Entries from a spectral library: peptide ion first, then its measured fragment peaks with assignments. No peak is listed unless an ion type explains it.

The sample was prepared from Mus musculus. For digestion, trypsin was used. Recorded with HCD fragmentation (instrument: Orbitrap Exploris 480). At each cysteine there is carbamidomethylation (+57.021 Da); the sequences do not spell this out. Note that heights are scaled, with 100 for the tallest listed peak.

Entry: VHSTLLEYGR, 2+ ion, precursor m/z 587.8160
-----
(110.071,21) (immonium H)
(136.076,9) (immonium Y)
(175.119,5) (y1)
(189.088,2) (internal ST)
(209.140,12) (a2)
(225.098,6) (internal HS)
(237.135,59) (b2)
(306.157,3) (b3-H2O)
(324.167,8) (b3)
(395.203,8) (y3)
(407.205,3) (b4-H2O)
(524.246,4) (y4)
(529.277,14) (y9-H2O^2+)
(538.283,41) (y9^2+)
(578.813,14) (precursor-H2O^2+)
(637.332,11) (y5)
(750.417,9) (y6)
(851.463,25) (y7)
(920.483,8) (y8-H2O)
(938.494,100) (y8)
(1075.571,3) (y9)
-----
Probability correct: 99%

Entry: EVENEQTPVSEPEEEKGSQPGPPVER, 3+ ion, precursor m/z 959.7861
-----
(201.123,11) (a2)
(211.107,5) (b2-H2O)
(229.119,7) (b2)
(244.092,9) (internal EN)
(340.150,3) (b3-H2O)
(355.123,3) (internal ENE-H2O)
(358.162,4) (b3)
(372.151,3) (internal NEQ)
(373.137,5) (internal ENE)
(413.201,3) (internal PVSE)
(454.190,3) (b4-H2O)
(473.203,4) (internal NEQT)
(583.230,10) (b5-H2O)
(597.340,3) (y5)
(601.245,8) (b5)
(712.286,3) (b6-NH3)
(751.408,26) (y7)
(812.346,9) (b7-H2O)
(813.326,9) (b7-NH3)
(818.402,24) (y15^2+)
(830.353,5) (b7)
(874.414,4) (y16-NH3^2+)
(882.924,6) (y16^2+)
(926.436,18) (y17^2+)
(975.975,5) (y18^2+)
(1015.500,5) (y19-H2O^2+)
(1023.523,6) (y10)
(1024.504,100) (y19^2+)
(1066.014,3) (y20-H2O^2+)
(1075.032,32) (y20^2+)
(1130.046,3) (y21-H2O^2+)
(1130.552,12) (y21-NH3^2+)
(1139.055,13) (y21^2+)
(1194.560,4) (y22-H2O^2+)
(1195.079,3) (y22-NH3^2+)
(1203.571,8) (y22^2+)
(1260.594,7) (y23^2+)
(1325.124,6) (y24^2+)
(1635.822,7) (y15)
-----
Probability correct: 99%

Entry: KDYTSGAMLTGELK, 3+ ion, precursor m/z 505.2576
-----
(129.102,30) (y1-H2O)
(130.086,12) (y1-NH3)
(136.076,9) (immonium Y)
(147.113,30) (y1)
(260.197,33) (y2)
(288.117,16) (internal TGE)
(362.174,14) (b7^2+)
(401.205,10) (internal LTGE)
(446.261,36) (y4)
(547.309,100) (y5)
(577.259,5) (b5-H2O)
(634.284,5) (b6-H2O)
(642.384,16) (y6-H2O)
(652.292,32) (b6)
(660.393,64) (y6)
(695.340,9) (a7)
(705.318,12) (b7-H2O)
(723.332,80) (b7)
(854.372,45) (b8)
-----
Probability correct: 99%

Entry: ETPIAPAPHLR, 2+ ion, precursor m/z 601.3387
-----
(110.072,4) (immonium H)
(175.119,6) (y1)
(183.149,29) (internal PI-CO)
(203.103,5) (a2)
(211.145,22) (internal PI)
(213.088,7) (b2-H2O)
(231.099,5) (b2)
(282.182,25) (internal PIA)
(310.141,8) (b3-H2O)
(345.707,6) (y6^2+)
(381.223,9) (y7^2+)
(423.224,6) (b4-H2O)
(441.234,4) (b4)
(486.293,25) (y9^2+)
(512.274,4) (b5)
(522.313,7) (y4)
(690.405,100) (y6)
(761.441,50) (y7)
(971.580,19) (y9)
-----
Probability correct: 99%

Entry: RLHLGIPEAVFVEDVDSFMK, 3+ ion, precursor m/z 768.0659
-----
(120.081,86) (immonium F)
(129.103,25) (y1-H2O)
(147.113,12) (y1)
(219.150,24) (internal VF-CO)
(227.103,16) (internal PE)
(247.145,9) (internal VF)
(298.139,30) (internal PEA)
(345.723,10) (b6^2+)
(397.210,12) (internal GIPE)
(458.772,35) (b8^2+)
(494.290,100) (b9^2+)
(512.256,11) (y4)
(543.828,49) (b10^2+)
(577.356,8) (b5)
(617.360,17) (b11^2+)
(662.444,24) (a6)
(690.442,86) (b6)
(726.347,16) (y6)
(806.893,11) (y14^2+)
(841.378,29) (y7)
(854.410,15) (y15-H2O^2+)
(970.416,62) (y8)
(987.576,34) (b9)
(1013.020,25) (b18^2+)
(1069.487,48) (y9)
(1086.644,32) (b10)
(1216.553,47) (y10)
(1233.702,8) (b11)
-----
Probability correct: 99%